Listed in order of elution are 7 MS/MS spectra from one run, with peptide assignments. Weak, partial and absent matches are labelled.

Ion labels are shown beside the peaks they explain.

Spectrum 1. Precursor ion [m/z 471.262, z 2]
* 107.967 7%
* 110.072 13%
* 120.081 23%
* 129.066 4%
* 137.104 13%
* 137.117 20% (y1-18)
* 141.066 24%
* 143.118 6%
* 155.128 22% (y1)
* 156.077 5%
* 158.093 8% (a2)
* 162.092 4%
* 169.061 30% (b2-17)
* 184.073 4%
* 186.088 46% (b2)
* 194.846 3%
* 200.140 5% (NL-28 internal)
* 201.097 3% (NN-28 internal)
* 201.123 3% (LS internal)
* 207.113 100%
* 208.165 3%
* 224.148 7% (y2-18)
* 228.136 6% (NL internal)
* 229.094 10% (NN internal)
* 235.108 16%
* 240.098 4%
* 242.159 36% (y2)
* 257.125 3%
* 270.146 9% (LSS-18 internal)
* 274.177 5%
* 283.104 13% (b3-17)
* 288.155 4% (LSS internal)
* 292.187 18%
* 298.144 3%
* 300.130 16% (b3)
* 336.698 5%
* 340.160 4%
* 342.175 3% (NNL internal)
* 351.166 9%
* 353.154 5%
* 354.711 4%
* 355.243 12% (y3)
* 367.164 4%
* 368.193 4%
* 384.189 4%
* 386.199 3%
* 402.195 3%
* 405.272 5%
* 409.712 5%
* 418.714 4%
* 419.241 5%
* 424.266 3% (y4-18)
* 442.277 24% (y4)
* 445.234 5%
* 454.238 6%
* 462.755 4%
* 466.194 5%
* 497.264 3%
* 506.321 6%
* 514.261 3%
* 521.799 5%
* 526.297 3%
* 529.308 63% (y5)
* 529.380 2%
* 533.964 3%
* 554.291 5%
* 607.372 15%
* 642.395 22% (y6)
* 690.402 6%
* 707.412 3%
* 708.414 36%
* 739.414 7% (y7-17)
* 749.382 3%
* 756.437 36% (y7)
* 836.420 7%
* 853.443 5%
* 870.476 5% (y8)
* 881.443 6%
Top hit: ANNLSSLSK[Label:13C(6)15N(2)]
How sure: secure
Alternative assignments: none in contention
Intensity explained: 48% | Organism: Homo sapiens

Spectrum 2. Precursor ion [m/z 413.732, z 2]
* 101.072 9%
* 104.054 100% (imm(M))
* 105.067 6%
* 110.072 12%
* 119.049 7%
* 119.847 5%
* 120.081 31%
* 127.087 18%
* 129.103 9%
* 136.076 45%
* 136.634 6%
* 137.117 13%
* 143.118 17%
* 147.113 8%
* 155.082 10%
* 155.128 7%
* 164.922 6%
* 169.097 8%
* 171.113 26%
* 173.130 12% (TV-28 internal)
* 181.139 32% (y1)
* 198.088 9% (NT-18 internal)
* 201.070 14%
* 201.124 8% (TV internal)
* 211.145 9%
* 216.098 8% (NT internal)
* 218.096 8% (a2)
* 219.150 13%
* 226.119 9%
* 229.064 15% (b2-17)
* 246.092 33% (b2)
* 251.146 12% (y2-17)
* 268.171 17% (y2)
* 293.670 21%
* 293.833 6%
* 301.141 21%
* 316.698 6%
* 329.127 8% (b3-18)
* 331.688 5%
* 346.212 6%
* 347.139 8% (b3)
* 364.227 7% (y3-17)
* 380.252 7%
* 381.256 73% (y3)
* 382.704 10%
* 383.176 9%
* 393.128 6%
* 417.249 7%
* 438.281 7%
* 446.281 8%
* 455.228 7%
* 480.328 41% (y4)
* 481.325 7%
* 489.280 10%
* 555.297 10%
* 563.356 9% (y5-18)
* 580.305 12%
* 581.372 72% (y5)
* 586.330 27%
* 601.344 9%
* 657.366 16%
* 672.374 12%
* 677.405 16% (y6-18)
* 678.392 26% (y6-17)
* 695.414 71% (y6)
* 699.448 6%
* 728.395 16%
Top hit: MNTVLSR[Label:13C(6)]
How sure: secure
Alternative assignments: none in contention
Intensity explained: 52% | Organism: Homo sapiens

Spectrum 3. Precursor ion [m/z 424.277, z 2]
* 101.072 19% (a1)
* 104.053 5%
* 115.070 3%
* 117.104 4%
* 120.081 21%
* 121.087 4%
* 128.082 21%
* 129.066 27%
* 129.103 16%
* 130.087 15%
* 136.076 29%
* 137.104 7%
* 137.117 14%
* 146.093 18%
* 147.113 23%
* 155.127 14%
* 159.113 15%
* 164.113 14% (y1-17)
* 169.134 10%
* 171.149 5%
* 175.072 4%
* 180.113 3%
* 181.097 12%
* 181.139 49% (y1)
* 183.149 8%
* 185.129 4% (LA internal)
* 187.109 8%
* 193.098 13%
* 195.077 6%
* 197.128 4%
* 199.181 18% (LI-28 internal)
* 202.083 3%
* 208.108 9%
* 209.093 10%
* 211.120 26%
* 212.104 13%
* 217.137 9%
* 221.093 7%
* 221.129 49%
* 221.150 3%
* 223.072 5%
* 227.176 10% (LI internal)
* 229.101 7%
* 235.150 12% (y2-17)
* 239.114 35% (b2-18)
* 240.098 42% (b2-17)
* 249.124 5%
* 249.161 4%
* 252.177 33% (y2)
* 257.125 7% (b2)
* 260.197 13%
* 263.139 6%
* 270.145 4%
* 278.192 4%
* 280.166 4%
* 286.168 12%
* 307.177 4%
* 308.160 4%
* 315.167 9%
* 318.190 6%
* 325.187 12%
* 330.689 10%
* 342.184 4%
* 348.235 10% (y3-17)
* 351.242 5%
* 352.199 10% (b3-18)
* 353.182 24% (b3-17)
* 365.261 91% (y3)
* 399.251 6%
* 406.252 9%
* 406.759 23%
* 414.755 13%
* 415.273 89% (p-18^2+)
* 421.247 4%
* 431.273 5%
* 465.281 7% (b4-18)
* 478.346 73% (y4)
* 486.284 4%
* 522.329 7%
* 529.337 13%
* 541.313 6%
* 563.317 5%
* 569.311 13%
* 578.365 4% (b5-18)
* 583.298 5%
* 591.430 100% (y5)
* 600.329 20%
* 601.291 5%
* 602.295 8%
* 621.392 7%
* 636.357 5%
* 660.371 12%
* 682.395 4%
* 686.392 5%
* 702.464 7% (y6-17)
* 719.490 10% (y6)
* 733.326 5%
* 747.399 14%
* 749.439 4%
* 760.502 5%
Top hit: QQLILAR[Label:13C(6)]
How sure: secure
Alternative assignments: none in contention
Intensity explained: 47% | Organism: Homo sapiens

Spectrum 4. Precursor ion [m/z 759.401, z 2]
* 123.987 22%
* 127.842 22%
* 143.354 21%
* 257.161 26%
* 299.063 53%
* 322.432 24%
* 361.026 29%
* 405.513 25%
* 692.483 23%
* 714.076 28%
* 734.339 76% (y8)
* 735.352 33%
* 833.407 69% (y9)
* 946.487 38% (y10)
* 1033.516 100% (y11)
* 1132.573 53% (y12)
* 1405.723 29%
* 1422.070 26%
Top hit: LGSQVSLVSGSSSSSK[Label:13C(6)15N(2)]
How sure: probable
Alternative assignments: none in contention
Intensity explained: 48% | Organism: Homo sapiens

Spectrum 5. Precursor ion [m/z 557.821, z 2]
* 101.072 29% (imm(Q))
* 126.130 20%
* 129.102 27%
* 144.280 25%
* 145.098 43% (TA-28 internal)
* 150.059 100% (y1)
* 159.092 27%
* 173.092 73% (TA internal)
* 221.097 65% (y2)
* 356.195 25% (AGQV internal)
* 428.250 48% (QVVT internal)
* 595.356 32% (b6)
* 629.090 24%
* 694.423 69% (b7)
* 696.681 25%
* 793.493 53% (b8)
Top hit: KPIAGQVVTAM
How sure: secure
Alternative assignments: none in contention
Intensity explained: 78% | Organism: Homo sapiens

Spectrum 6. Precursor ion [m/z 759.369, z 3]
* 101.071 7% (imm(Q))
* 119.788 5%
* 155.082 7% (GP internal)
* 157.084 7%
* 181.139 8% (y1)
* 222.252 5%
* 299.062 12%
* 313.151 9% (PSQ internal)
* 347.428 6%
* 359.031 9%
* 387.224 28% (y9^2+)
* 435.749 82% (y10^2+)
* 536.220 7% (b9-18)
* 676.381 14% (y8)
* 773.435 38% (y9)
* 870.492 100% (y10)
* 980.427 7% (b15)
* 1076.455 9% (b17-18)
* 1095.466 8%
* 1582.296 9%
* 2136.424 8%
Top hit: GGGGPGGGGPGGGSAGGPSQPPGGGGPGIR[Label:13C(6)]
How sure: uncertain
Alternative assignments: none in contention

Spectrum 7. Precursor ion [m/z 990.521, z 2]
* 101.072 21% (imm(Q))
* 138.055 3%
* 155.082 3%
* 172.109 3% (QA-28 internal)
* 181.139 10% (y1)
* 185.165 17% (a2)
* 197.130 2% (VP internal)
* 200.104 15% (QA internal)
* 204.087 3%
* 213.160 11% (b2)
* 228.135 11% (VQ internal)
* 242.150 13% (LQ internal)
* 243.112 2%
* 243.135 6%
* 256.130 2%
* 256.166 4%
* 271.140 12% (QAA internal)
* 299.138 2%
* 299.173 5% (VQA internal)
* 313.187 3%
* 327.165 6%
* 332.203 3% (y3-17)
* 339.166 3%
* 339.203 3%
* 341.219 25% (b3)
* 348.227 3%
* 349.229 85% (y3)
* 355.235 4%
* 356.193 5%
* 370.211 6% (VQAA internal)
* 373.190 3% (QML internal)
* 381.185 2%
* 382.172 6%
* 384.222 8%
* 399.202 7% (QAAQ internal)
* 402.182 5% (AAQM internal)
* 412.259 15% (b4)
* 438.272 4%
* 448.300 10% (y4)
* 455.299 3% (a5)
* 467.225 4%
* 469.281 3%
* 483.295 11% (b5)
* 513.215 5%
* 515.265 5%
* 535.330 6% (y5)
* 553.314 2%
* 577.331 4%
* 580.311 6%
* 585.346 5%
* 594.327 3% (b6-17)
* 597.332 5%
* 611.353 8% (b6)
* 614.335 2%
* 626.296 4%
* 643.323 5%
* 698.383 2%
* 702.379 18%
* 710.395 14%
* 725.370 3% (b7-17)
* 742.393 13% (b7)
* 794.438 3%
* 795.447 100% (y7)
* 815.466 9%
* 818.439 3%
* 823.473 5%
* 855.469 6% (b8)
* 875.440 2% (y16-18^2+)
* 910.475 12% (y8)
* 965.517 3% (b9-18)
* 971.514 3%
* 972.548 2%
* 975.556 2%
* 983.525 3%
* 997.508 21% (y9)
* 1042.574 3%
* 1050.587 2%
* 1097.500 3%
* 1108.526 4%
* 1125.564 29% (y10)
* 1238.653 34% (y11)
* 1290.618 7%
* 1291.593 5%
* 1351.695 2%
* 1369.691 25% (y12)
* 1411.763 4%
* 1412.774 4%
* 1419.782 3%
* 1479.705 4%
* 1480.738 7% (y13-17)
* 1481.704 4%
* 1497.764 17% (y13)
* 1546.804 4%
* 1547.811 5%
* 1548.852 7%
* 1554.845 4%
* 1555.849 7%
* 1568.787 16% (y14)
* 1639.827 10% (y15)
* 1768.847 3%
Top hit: LVQAAQMLQSDPYSVPAR[Label:13C(6)]
How sure: secure
Alternative assignments: none in contention
Intensity explained: 70% | Organism: Homo sapiens

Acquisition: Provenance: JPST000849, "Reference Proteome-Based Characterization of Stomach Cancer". The sample analysed here came from Homo sapiens. Sample details: strain: MKN-74; material: cells; health: stomach cancer; fraction: fraction 7. The proteins underwent trypsin digestion. Instrument: Q Exactive, HCD.